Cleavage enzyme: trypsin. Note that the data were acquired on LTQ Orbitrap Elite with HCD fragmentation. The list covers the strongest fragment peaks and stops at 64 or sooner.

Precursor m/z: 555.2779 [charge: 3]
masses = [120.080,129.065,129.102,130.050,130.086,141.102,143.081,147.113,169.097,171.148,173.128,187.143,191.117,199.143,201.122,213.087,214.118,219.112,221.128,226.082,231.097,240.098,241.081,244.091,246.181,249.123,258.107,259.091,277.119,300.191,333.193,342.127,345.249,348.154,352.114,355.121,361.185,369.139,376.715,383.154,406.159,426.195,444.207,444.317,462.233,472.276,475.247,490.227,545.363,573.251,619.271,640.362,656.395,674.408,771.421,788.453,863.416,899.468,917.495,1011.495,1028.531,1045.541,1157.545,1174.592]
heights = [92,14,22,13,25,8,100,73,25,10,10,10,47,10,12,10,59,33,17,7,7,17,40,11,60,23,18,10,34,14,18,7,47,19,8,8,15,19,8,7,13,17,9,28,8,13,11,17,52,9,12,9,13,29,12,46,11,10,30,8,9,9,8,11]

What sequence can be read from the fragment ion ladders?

Precursor at m/z 555.2779 and 3+, hence neutral mass 1662.812 Da.

y series, C-terminal residue first, counted from water plus a proton (19.018):
y1 147.113: +128.095 = K
y2 246.181: +99.068 = V
y3 345.249: +99.068 = V
y4 444.317: +99.068 = V
y5 545.363: +101.046 = T
y6 674.408: +129.045 = E
y7 788.453: +114.045 = N
y8 917.495: +129.042 = E
y9 1045.541: +128.046 = Q
y10 1174.592: +129.051 = E
What is left from the last y ion to MH+: 489.23 = an unresolved gap

With a proton (1.007) as the starting point, the b ladder from the N-terminus reads:
b2 143.081: +142.074 = possibly A + A
b3 214.118: +71.037 = A
b4 361.185: +147.067 = F
b5 490.227: +129.042 = E
b6 619.271: +129.044 = E

Together the steps give [142.074]AFEEQENETVVVK, with each open stretch written as its mass.

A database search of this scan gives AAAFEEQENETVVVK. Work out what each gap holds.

142.074 Da is AA, whose residues add up to 142.074.
The peptide's calculated mass is 1662.810 Da.

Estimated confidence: 99%
Fragment annotation: y(1)+ (147.113), y(2)+ (246.181), y(3)+ (345.249), y(3)++ (173.128), y(4)+ (444.317), y(5)+ (545.363), y(6)+ (674.408), y(7)+ (788.453), y(8)+ (917.495), y(9)+ (1045.541), y(10)+ (1174.592), b(2)+ (143.081), b(3)+ (214.118), b(4)+ (361.185), b(5)+ (490.227), b(6)+ (619.271), y(1)-H2O+ (129.102), y(1)-NH3+ (130.086), y(6)-H2O+ (656.395), y(7)-NH3+ (771.421), y(9)-NH3+ (1028.531), a(4)+ (333.193), a(5)+ (462.233), int(VV-CO) (171.148), int(AF-CO) (191.117), int(VV) (199.143), int(TV) (201.122), int(ET-H2O) (213.087), int(AF) (219.112), int(EN-H2O) (226.082), int(ET) (231.097), int(EQ-H2O) (240.098), int(EE-H2O) (241.081), int(EN) (244.091), int(FE-CO) (249.123), int(EQ) (258.107), int(EE) (259.091), int(FE) (277.119), int(TVV) (300.191), int(AFE) (348.154), int(FEE) (406.159), int(NETV) (444.207), F immonium (120.080)